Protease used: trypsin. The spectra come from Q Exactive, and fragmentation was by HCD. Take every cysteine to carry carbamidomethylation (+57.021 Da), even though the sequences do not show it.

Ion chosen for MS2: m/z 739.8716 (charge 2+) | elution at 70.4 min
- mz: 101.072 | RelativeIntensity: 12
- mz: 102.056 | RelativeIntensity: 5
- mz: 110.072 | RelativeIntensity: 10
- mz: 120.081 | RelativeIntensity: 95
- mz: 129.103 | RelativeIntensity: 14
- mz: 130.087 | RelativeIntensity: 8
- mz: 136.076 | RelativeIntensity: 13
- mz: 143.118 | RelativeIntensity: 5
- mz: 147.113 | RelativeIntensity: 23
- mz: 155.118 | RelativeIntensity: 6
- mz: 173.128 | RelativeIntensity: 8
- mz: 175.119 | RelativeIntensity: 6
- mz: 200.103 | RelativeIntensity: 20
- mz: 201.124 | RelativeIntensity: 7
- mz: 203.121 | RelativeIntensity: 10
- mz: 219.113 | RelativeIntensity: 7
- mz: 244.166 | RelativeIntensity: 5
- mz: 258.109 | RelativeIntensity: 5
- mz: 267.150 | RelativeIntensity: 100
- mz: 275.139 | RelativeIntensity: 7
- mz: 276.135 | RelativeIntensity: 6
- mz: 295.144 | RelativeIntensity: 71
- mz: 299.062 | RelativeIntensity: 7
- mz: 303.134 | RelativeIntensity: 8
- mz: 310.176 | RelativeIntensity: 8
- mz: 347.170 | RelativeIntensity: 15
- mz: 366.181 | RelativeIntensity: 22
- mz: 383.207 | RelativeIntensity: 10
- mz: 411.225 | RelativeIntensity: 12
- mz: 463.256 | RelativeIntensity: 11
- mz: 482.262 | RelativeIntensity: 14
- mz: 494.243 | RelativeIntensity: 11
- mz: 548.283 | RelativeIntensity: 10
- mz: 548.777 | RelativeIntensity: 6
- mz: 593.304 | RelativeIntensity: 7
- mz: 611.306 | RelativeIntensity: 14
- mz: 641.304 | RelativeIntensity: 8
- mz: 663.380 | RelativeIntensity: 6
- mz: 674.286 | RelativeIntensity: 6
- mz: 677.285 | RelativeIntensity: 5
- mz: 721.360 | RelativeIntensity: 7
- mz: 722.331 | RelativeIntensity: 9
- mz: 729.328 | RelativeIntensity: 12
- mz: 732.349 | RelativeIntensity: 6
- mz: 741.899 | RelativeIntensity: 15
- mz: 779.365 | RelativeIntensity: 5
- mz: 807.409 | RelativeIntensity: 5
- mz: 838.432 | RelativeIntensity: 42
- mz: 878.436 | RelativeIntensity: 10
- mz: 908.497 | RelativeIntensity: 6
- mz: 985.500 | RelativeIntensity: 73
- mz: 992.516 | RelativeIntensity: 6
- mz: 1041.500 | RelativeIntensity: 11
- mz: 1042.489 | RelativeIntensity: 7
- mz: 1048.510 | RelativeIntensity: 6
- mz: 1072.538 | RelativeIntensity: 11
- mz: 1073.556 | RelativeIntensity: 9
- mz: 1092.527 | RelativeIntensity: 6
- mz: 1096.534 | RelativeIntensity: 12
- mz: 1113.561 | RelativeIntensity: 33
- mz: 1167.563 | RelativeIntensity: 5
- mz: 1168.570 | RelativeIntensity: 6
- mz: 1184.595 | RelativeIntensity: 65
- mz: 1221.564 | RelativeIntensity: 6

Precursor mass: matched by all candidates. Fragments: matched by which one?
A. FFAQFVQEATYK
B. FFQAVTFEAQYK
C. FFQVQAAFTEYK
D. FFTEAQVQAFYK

Answer: A
Count the b and y ions that match: 13 for A, 8 for B, 5 for C and 4 for D.

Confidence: confident, 99%
Assigned peaks:
y1	147.113
y2	310.176
y3	411.225
y4	482.262
y5	611.306
y7	838.432
y8	985.500
y9	1113.561
y10	1184.595
b2	295.144
b3	366.181
b4	494.243
b5	641.304
y1-H2O	129.103
y1-NH3	130.087
y6-NH3	722.331
y9-NH3	1096.534
y9-H2O^2	548.283
y10-NH3	1167.563
a2	267.150
int AQ	200.103
int FA	219.113
int QE	258.109
int QF	276.135
int FAQ	347.170
imm. Q	101.072
imm. E	102.056
imm. F	120.081
imm. Y	136.076
y10-NH3+i	1168.570